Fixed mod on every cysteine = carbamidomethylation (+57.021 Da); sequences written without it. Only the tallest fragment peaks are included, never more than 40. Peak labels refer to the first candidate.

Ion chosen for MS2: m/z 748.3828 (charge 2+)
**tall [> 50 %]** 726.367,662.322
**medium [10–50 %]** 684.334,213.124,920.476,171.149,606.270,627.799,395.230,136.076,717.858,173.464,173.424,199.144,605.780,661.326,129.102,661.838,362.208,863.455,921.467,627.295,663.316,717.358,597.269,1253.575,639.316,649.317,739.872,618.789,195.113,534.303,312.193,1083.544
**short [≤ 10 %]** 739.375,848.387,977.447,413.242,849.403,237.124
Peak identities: y14-NH3++ at 662.322, b2 at 213.124, y10 at 920.476, b4-H2O at 395.230, imm. Y at 136.076, y1-H2O at 129.102, y14-H2O++ at 661.838, y4 at 362.208, y9 at 863.455, precursor-NH3++ at 739.872, b2-H2O at 195.113, b3 at 312.193, y11 at 1083.544, precursor-H2O++ at 739.375, b4 at 413.242
Putative peptide: (ac)-IGVTYGPTTTTTGGK
Estimated probability: 35%

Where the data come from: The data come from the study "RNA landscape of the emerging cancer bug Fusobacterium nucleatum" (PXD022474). The sample comes from Fusobacterium nucleatum subsp. nucleatum ATCC 23726. Conditions of this sample: strain: ATCC 23726. Cleaved with trypsin. Mass spectrometer Orbitrap Fusion, fragmentation HCD.